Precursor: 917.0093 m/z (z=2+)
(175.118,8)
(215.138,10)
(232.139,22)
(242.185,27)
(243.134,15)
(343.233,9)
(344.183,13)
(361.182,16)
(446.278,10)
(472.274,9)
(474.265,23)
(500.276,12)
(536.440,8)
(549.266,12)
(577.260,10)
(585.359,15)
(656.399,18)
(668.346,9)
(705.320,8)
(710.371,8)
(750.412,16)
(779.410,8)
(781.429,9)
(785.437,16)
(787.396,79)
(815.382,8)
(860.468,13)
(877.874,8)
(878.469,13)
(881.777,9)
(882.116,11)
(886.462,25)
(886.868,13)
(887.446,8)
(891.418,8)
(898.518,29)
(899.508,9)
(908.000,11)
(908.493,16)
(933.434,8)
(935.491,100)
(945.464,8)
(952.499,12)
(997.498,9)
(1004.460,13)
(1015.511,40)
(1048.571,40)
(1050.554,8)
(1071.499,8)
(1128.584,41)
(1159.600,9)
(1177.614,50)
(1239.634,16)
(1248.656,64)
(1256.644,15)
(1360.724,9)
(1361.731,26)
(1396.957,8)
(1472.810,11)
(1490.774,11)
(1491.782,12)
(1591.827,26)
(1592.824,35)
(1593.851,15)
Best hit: LKTELAELGQYIIEGR
Certainty: firm
Calculated mass: 1832.0044 Da
Precursor mass error: -0.2 ppm
Order not fixed by the main ion series: Y11-I12
Fragment annotation:
(175.118,8) y(1)
(215.138,10) EL-28 internal
(232.139,22) y(2)
(242.185,27) b(2)
(243.134,15) EL internal
(343.233,9) b(3)
(344.183,13) TEL internal
(361.182,16) y(3)
(446.278,10) ?
(472.274,9) b(4)
(474.265,23) y(4)
(500.276,12) ?
(536.440,8) ?
(549.266,12) ?
(577.260,10) ?
(585.359,15) b(5)
(656.399,18) b(6)
(668.346,9) ?
(705.320,8) ?
(710.371,8) ?
(750.412,16) y(6)
(779.410,8) ?
(781.429,9) ?
(785.437,16) b(7)
(787.396,79) ?
(815.382,8) ?
(860.468,13) y(15)^2+
(877.874,8) ?
(878.469,13) y(7)
(881.777,9) ?
(882.116,11) ?
(886.462,25) ?
(886.868,13) ?
(887.446,8) ?
(891.418,8) ?
(898.518,29) b(8)
(899.508,9) ?
(908.000,11) precursor-18^2+
(908.493,16) precursor-17^2+
(933.434,8) ?
(935.491,100) y(8)
(945.464,8) ?
(952.499,12) ?
(997.498,9) ?
(1004.460,13) ?
(1015.511,40) ?
(1048.571,40) y(9)
(1050.554,8) ?
(1071.499,8) ?
(1128.584,41) ?
(1159.600,9) y(10)-18
(1177.614,50) y(10)
(1239.634,16) ?
(1248.656,64) y(11)
(1256.644,15) ?
(1360.724,9) ?
(1361.731,26) y(12)
(1396.957,8) ?
(1472.810,11) ?
(1490.774,11) y(13)
(1491.782,12) y(13) 13C
(1591.827,26) y(14)
(1592.824,35) y(14) 13C
(1593.851,15) ?

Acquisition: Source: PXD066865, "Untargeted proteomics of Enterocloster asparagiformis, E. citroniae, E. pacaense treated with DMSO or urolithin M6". Sample details: material: cell lysate; treatment: vehicle (DMSO); time: 4 h. Proteolytic enzyme: trypsin. These spectra were measured on Orbitrap Fusion.